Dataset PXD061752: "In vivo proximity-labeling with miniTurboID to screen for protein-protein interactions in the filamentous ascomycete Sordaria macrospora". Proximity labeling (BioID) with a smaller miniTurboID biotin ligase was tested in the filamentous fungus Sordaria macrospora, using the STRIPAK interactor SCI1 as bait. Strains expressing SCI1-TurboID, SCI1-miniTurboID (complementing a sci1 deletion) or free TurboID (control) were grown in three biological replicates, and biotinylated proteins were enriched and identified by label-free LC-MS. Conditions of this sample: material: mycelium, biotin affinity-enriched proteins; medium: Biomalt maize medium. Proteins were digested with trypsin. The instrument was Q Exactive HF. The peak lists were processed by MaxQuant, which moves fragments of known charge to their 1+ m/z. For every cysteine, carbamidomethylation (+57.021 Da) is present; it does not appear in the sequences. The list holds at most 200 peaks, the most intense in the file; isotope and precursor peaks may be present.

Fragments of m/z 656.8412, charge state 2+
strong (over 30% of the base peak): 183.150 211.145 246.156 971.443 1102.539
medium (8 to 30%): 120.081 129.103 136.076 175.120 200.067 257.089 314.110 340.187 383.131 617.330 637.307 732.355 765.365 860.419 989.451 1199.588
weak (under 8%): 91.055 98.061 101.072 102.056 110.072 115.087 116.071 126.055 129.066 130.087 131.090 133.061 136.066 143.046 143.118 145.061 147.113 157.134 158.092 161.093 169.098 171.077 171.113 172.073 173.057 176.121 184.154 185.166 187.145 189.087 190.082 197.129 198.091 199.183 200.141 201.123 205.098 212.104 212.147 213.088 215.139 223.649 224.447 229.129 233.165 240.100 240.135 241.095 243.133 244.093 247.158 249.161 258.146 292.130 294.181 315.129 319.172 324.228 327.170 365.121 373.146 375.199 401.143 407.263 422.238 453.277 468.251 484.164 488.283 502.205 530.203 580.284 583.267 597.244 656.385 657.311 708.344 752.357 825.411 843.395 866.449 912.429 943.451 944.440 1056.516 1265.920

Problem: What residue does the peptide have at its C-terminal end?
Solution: R (arginine).

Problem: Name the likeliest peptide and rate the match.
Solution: LPLT(+27.99)QDEIEAR - 90%

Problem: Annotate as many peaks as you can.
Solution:
- imm Q, 101.072
- imm E, 102.056
- y1-NH3, 158.092
- y1, 175.120
- y1 iso1, 176.121
- a2, 183.150
- a2 iso1, 184.154
- b2, 211.145
- b2 iso1, 212.147
- LT(+27.99)-CO internal, 215.139
- y2-NH3, 229.129
- LT(+27.99) internal, 243.133
- QD internal, 244.093
- y2, 246.156
- y2 iso1, 247.158
- b3, 324.228
- PLT(+27.99) internal, 340.187
- y3, 375.199
- b4, 453.277
- y4, 488.283
- y5, 617.330
- y6, 732.355
- b7, 825.411
- y7-NH3, 843.395
- y7, 860.419
- y8-H2O, 971.443
- y8, 989.451
- y9, 1102.539
- y10, 1199.588

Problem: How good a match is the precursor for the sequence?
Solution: Using the theoretical m/z of 656.8408, one obtains an error of +0.6 ppm.